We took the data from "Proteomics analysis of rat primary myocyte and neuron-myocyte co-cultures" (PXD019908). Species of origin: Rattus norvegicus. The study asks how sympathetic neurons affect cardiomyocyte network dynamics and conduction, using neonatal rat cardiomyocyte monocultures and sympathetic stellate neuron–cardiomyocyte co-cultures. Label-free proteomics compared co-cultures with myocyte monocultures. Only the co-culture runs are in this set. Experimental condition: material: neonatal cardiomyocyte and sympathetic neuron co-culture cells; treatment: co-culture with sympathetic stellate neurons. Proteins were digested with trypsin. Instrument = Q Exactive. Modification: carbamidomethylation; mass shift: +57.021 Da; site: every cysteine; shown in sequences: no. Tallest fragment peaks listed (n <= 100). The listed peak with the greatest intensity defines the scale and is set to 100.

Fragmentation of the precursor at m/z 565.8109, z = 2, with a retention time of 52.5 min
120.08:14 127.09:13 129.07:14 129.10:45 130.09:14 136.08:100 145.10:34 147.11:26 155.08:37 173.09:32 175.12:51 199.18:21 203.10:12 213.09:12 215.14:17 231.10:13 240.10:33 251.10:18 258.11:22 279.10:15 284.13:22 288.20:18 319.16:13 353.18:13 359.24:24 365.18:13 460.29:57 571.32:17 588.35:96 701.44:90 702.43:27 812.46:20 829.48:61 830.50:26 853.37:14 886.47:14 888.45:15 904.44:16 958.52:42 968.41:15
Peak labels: 588.35 y5, 701.44 y6, 829.48 y7, 460.29 y4, 175.12 y1, 958.52 y8, 155.08 b2-H2O, 145.10 a2, 240.10 internal EQ-H2O, 173.09 b2, 359.24 y3, 284.13 b3-H2O, 258.11 internal EQ, 812.46 y7-NH3, 288.20 y2, 571.32 y5-NH3, 231.10 internal TE, 213.09 internal TE-H2O, 203.10 internal TE-CO
Ranked matches:
- ATEQLQTALR (0.99)
Modified residues: none
Theoretical neutral mass: 1129.6091 Da
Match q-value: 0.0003
From protein: Importin 4 (Predicted), isoform CRA_b (Ipo4, A6KH24)
Taxon: Rattus norvegicus
Precursor neutral mass: 1129.607 Da
Residues whose order the peaks leave open: A1-T2